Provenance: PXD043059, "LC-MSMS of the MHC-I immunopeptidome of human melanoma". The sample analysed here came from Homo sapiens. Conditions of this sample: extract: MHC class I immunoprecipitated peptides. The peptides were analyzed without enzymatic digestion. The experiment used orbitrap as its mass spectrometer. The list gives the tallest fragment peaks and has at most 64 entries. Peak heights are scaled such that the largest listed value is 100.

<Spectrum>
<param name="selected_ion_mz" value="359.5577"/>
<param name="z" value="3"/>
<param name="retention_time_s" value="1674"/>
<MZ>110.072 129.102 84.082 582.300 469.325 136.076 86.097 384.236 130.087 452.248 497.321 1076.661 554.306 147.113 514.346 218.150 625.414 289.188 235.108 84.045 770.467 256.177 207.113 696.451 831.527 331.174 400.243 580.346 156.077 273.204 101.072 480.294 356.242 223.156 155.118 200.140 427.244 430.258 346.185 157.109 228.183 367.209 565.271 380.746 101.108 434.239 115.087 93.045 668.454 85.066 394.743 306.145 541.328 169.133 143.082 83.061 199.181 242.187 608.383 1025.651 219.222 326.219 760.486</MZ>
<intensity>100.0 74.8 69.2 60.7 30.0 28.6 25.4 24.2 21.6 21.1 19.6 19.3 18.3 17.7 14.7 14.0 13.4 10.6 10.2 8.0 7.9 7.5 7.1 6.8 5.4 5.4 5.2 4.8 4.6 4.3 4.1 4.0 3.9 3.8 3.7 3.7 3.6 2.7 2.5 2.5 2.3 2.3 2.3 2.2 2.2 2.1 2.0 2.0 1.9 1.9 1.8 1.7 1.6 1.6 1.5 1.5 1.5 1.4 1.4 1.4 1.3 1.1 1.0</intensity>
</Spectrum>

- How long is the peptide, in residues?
  Its length is 9 residues.

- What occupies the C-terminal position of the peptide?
  Residue: lysine (K).

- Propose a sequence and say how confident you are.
    RVQLKYAAK (0.99)

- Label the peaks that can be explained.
  129.102 y1-H2O, 84.082 immonium K-NH3, 469.325 a4, 136.076 immonium Y, 86.097 immonium L/I, 384.236 b3, 130.087 y1-NH3, 452.248 y4, 497.321 b4, 1076.661 prec, 147.113 y1, 218.150 y2, 625.414 b5, 289.188 y3, 84.045 immonium Q-NH3, 770.467 b6-H2O, 256.177 b2, 580.346 y5, 101.072 immonium Q, 480.294 b4-NH3, 356.242 a3, 200.140 y2-H2O, 430.258 b7^2, 228.183 a2, 367.209 b3-NH3, 101.108 immonium K, 434.239 y4-H2O, 394.743 b6^2, 306.145 int YAA, 608.383 b5-NH3

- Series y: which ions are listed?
  y1, y2, y3, y4 and y5.

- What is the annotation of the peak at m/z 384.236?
  The peak at m/z 384.236 is b3: the first 3 residues (RVQ), charge 1+.